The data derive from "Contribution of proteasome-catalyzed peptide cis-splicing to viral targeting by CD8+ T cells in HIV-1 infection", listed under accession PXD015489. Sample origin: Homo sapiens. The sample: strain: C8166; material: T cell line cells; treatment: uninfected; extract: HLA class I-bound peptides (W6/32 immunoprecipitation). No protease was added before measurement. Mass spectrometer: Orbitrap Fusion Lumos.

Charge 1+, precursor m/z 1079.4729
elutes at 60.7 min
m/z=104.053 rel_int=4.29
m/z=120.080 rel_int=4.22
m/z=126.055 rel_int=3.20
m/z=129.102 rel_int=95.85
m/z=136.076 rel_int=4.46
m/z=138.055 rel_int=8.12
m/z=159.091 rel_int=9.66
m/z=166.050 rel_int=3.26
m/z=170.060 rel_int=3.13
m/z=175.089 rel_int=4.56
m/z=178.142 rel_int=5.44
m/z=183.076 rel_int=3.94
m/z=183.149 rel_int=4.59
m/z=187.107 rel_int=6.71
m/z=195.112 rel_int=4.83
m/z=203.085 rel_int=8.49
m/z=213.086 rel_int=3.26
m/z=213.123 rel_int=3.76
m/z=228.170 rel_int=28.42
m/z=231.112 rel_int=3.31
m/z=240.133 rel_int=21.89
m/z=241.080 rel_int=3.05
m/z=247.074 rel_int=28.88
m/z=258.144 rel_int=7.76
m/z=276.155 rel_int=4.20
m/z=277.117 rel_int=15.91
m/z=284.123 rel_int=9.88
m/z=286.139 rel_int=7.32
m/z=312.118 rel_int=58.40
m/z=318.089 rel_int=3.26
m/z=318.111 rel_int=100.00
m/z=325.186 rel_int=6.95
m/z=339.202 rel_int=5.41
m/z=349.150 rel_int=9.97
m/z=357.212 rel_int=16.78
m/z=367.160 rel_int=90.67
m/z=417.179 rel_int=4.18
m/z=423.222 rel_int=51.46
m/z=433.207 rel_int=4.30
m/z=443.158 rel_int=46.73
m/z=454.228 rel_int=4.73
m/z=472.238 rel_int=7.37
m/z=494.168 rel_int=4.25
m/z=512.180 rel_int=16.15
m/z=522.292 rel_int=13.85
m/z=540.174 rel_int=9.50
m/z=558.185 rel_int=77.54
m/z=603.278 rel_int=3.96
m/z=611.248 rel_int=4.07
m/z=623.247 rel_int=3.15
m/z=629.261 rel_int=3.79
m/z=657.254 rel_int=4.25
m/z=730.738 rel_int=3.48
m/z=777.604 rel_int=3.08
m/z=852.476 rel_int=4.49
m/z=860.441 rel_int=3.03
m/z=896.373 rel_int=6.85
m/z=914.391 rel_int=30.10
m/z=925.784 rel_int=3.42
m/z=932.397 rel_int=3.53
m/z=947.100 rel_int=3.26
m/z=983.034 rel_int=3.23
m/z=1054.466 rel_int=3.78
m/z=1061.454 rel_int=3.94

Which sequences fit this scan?
* [-17.0265]-QEAMDVKEF	99%

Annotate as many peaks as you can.
y3	423.222
y4	522.292
b2	241.080
b3	312.118
b4	443.158
b5	558.185
b6	657.254
b8	914.391
y2-H2O	277.117
b5-H2O	540.174
b8-H2O	896.373
a2	213.086
a3	284.123
a6	629.261
parent-H2O	1061.454
internal AMD	318.111
internal VKE-H2O	339.202
internal VKE	357.212
internal AMDV	417.179
internal DVKE	472.238
immonium M	104.053
immonium F	120.080

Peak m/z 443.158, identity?
m/z 443.158 corresponds to b4, i.e. the first 4 residues (QEAM), charge 1+.

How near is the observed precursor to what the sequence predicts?
Since the calculated m/z is 1079.4714, the error works out to +1.4 ppm.